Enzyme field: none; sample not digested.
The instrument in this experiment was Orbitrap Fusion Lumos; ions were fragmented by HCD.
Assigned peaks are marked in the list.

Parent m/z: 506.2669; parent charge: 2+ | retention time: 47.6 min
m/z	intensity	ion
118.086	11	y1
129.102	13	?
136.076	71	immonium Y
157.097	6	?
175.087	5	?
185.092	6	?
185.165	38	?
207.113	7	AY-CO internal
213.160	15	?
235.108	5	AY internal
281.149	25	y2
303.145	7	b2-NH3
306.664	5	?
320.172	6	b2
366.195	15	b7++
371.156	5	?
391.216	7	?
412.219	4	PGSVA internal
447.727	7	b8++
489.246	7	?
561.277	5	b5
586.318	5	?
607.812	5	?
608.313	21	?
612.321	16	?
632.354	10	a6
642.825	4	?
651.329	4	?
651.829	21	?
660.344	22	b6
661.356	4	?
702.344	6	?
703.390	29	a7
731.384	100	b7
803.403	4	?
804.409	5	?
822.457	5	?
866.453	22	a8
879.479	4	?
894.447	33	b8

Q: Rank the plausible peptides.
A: {"YRPGSVAYV": "near certain, 99%"}

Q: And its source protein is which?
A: ATP-citrate synthase (ACLY, P53396), residues 652 to 660.

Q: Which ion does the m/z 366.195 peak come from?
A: m/z 366.195 is identified as b7++, representing the first 7 residues (YRPGSVA), charge 2+.

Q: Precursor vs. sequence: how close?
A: We calculate m/z 506.2665, so the error is +0.7 ppm.

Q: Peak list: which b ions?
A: b2, b5, b6, b7 and b8.